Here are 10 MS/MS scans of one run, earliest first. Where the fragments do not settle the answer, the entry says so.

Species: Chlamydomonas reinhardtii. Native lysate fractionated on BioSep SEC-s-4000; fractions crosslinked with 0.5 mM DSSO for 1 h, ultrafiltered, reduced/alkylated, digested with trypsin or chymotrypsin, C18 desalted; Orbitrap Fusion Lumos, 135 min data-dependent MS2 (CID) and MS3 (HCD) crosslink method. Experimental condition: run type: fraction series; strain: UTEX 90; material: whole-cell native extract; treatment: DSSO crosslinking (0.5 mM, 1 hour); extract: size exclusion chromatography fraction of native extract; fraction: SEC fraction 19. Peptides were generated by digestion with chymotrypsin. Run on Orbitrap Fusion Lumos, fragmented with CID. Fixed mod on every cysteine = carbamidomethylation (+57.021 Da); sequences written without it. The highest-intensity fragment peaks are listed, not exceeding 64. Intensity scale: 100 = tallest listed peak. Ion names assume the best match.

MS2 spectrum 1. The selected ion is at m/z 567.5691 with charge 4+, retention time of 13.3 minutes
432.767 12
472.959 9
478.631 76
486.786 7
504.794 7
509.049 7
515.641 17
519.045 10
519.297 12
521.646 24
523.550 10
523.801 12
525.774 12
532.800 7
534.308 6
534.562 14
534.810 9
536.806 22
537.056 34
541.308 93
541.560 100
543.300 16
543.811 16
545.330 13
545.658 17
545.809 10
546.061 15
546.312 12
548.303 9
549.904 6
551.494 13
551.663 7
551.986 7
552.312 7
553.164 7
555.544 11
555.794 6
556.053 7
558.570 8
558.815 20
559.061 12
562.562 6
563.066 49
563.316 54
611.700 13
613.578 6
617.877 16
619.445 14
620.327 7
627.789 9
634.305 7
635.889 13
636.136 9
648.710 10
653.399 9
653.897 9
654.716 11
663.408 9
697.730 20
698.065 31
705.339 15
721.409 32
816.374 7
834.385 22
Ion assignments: 634.305: y6; 705.339: y7; 834.385: y8; 617.877: b11^2+; 653.399: b12^2+; 478.631: b13^3+; 521.646: b14^3+; 545.330: b15^3+; 611.700: b17^3+; 654.716: b18^3+; 697.730: b19^3+; 721.409: b20^3+; 816.374: y8-H2O; 563.066: p-H2O^4+; 563.316: p-NH3^4+; 653.897: b12^2+ M+1; 698.065: b19^3+ M+1
Peptide candidates:
  NVRQVGPRAKKAKEAAKEEAS | high

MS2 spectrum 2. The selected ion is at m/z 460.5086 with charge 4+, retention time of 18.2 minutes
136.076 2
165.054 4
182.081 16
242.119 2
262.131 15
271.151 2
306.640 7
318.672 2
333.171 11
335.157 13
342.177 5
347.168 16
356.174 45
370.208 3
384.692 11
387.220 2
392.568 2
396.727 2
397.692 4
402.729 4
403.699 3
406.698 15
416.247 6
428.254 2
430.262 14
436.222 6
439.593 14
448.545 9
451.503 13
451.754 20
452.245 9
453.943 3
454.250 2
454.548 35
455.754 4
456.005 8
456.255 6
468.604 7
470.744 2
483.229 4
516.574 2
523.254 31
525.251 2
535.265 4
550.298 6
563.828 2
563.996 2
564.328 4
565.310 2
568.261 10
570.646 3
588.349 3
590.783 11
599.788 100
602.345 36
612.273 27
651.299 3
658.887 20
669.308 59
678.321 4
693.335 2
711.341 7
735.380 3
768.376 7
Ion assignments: 436.222: y4; 523.254: y5; 262.131: y5^2+; 318.672: y6^2+; 602.345: b11^2+; 658.887: b12^2+; 439.593: b12^3+; 468.604: b13^3+; 563.996: b16^3+; 456.005: p-H2O^4+; 456.255: p-NH3^4+; 416.247: ISSK internal; 564.328: b16^3+ M+1
Peptide candidates:
  KVLKQVHPDTGISSKAM | moderate

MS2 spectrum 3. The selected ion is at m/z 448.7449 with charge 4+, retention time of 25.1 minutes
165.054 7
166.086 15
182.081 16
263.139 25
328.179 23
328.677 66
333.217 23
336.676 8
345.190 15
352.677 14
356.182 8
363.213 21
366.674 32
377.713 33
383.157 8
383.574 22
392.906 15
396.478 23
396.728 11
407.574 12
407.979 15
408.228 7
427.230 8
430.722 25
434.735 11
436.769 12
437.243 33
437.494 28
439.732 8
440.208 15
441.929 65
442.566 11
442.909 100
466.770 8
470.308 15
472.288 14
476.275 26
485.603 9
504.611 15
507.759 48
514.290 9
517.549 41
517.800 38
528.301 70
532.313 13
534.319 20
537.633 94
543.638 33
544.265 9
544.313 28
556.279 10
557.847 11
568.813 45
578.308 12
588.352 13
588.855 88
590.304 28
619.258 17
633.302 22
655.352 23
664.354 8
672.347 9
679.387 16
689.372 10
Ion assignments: 182.081: y1; 679.387: y6; 466.770: y9^2+; 568.813: y11^2+; 328.677: b5^2+; 430.722: b7^2+; 507.759: b9^2+; 442.909: b12^3+; 485.603: b13^3+; 504.611: b14^3+; 537.633: b15^3+; 263.139: y2-H2O
Peptide candidates:
  RREVDFGPGVGRKGVY | very high

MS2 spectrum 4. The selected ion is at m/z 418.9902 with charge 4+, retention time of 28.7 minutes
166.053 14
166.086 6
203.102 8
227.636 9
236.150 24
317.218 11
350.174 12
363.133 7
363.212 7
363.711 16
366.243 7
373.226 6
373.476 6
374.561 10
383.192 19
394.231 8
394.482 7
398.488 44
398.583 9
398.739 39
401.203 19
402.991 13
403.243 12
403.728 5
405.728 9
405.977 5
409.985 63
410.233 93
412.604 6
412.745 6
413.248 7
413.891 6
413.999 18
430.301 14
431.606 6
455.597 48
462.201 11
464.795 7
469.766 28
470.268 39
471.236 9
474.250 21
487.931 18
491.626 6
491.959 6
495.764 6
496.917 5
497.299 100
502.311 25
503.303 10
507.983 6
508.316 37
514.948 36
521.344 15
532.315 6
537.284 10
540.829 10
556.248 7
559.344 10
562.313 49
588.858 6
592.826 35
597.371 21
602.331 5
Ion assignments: 166.053: y1; 236.150: b4^2+; 413.248: b7^2+; 540.829: b10^2+; 597.371: b11^2+; 398.583: b11^3+; 431.606: b12^3+; 503.303: b15^3+; 363.133: y4-H2O; 462.201: y5-H2O; 592.826: y12-H2O^2+; 227.636: b4-NH3^2+; 532.315: b10-NH3^2+; 588.858: b11-NH3^2+; 402.991: p-CH4SO^4+; 403.243: p-CH4SO^4+ M+1
Peptide candidates:
  KKVDPTRVGVLVGTGM[Oxidation] | moderate

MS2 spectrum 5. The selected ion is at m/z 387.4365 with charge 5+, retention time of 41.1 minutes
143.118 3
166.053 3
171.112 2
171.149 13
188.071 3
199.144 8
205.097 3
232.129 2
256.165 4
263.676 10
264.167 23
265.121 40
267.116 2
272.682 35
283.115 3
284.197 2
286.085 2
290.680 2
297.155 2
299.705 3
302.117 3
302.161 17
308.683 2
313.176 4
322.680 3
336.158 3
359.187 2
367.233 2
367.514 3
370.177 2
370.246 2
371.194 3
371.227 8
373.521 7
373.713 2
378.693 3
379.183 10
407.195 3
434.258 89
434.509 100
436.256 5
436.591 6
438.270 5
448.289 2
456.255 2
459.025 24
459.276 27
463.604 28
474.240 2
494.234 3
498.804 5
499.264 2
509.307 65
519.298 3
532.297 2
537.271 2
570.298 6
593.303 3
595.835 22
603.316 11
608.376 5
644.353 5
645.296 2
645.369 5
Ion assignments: none made
Peptide candidates: unidentified

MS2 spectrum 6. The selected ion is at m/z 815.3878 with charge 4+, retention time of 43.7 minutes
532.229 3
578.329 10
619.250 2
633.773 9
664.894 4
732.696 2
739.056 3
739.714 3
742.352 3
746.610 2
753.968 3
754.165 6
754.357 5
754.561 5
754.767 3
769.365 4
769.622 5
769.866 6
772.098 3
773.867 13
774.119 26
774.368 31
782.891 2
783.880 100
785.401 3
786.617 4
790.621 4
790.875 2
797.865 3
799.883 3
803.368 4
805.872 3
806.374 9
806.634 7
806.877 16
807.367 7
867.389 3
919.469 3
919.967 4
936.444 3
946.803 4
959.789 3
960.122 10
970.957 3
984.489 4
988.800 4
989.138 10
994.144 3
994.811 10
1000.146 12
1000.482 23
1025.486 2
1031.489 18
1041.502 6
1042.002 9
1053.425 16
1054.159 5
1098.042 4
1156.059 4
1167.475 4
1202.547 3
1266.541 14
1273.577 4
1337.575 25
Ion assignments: 919.469: y15^2+; 1041.502: y17^2+; 1098.042: y18^2+; 946.803: y24^3+; 1000.146: y25^3+; 532.229: b9^2+; 959.789: b24^3+; 988.800: b25^3+; 1031.489: b26^3+; 919.967: y15^2+ M+1; 960.122: b24^3+ M+1; 989.138: b25^3+ M+1; 1000.482: y25^3+ M+1; 1042.002: y17^2+ M+1
Peptide candidates:
  VCCTKEGLDLDESEEEKKRKEELASQF as its M+1 isotope | high

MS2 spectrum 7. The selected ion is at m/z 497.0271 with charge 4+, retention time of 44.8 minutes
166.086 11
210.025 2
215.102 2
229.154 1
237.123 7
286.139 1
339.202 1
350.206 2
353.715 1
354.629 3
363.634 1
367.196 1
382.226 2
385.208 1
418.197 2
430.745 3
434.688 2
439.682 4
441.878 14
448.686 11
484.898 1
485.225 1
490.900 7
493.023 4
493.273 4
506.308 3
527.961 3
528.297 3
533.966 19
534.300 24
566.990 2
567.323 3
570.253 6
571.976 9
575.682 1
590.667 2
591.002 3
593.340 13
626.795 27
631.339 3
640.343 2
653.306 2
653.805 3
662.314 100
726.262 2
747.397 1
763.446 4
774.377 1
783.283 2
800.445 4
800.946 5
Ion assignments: 800.445: y15^2+; 533.966: y15^3+; 566.990: y16^3+; 590.667: y17^3+; 215.102: b2; 286.139: b3; 385.208: b4; 367.196: b4-H2O; 534.300: y15^3+ M+1; 567.323: y16^3+ M+1; 591.002: y17^3+ M+1; 800.946: y15^2+ M+1
Peptide candidates:
  VDAVPPATAVDADRKAKFL as its M+1 isotope | low

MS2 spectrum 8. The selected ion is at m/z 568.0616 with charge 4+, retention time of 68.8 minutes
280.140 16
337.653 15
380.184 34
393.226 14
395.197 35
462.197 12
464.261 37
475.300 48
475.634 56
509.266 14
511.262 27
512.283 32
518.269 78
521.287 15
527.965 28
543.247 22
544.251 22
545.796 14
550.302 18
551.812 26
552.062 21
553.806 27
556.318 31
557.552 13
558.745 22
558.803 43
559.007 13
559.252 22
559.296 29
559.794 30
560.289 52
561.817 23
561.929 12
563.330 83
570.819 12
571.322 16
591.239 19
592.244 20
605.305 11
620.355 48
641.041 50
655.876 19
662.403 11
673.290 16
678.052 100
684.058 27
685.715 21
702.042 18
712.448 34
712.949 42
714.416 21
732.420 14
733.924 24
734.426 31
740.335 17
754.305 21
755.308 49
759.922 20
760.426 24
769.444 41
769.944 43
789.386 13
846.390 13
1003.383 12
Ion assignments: 714.416: y13^2+; 641.041: y18^3+; 684.058: y19^3+; 551.812: p-CH4SO^4+; 552.062: p-CH4SO^4+ M+1
Peptide candidates:
  AM[Oxidation]EPPVSLAAEDIRDAKVKVL as its M+1 isotope | very low

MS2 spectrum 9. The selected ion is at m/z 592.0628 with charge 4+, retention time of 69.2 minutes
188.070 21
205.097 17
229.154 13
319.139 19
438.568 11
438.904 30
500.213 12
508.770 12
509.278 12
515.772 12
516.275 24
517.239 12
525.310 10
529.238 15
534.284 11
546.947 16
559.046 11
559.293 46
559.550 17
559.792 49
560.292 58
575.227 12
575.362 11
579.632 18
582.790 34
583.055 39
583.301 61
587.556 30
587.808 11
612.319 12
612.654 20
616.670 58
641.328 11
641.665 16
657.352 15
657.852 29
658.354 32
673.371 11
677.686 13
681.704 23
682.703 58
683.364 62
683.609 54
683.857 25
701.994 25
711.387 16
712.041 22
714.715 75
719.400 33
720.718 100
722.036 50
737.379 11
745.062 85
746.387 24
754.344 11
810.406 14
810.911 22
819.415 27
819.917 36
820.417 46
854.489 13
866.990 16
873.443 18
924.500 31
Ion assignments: 205.097: y1; 319.139: y2; 517.239: y4; 866.990: b16^2+; 924.500: b17^2+; 616.670: b17^3+; 682.703: b19^3+; 720.718: b20^3+; 500.213: y4-NH3; 529.238: y9-NH3^2+; 587.556: p-NH3^4+; 587.808: p-NH3^4+ M+1
Peptide candidates:
  IAAVKHLESVIETRNADPTNW as its M+1 isotope | low

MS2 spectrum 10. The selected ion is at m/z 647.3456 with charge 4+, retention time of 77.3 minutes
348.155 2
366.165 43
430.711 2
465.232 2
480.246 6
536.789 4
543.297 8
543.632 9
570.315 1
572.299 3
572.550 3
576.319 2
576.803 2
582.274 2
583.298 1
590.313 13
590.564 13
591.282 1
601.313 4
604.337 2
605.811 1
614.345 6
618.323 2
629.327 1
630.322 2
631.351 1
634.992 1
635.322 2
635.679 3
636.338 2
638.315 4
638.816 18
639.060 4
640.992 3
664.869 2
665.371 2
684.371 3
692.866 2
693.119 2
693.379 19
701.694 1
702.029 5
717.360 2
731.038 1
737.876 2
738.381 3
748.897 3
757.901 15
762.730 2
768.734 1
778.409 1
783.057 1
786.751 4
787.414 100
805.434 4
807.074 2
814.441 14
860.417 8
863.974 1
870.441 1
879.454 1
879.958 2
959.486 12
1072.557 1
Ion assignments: 614.345: y12^2+; 664.869: y13^2+; 693.379: y14^2+; 757.901: y15^2+; 814.441: y16^2+; 543.297: y16^3+; 863.974: y17^2+; 576.319: y17^3+; 860.417: b7; 430.711: b7^2+; 959.486: b8; 480.246: b8^2+; 536.789: b9^2+; 601.313: b10^2+; 684.371: y14-H2O^2+; 748.897: y15-H2O^2+; 805.434: y16-H2O^2+; 879.454: b16-H2O^2+; 879.958: b16-NH3^2+; 543.632: y16^3+ M+1; 665.371: y13^2+ M+1
Peptide candidates:
  KEM[Oxidation]NIDLVIEGTGVFIDKVGAGKH | high